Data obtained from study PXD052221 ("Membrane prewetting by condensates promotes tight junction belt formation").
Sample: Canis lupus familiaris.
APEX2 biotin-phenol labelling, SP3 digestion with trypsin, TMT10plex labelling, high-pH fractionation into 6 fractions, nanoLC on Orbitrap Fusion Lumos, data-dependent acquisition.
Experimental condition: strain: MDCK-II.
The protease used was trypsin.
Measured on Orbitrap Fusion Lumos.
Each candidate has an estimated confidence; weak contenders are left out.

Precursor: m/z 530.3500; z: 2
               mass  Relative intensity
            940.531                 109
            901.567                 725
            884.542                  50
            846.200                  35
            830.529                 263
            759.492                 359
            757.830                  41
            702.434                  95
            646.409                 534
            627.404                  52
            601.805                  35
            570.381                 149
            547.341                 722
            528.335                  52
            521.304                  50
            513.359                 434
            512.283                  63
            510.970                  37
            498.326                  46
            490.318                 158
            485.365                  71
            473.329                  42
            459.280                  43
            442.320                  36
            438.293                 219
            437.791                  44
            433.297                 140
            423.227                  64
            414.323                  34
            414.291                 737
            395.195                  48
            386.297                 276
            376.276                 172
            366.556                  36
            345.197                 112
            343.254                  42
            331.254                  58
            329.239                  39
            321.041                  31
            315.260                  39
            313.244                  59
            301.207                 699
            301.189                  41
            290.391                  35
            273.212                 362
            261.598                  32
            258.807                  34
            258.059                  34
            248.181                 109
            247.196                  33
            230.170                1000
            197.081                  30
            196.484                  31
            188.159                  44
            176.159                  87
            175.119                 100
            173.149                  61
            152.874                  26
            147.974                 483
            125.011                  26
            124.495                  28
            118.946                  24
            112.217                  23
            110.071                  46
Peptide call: (tmt)-AIVGGGK(tmt)
Assignment confidence: very strong
Modified residues: a TMT 6/10/11-plex tag on the N-terminus and a TMT 6/10/11-plex tag on K7
Formula: C42[13C]8H88N10[15N]2O12
Precursor error: +0.1 ppm
Bond coverage: 6 of 6
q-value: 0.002
Precursor neutral mass: 1058.685 Da
Order not shown by the fragments: none
Ion assignments: 376.276 (y1), 433.297 (y2), 490.318 (y3), 547.341 (y4), 646.409 (y5), 759.492 (y6), 301.207 (b1), 414.291 (b2), 513.359 (b3), 570.381 (b4), 627.404 (b5), 273.212 (a1), 386.297 (a2), 485.365 (a3), 230.170 (cleaved tag)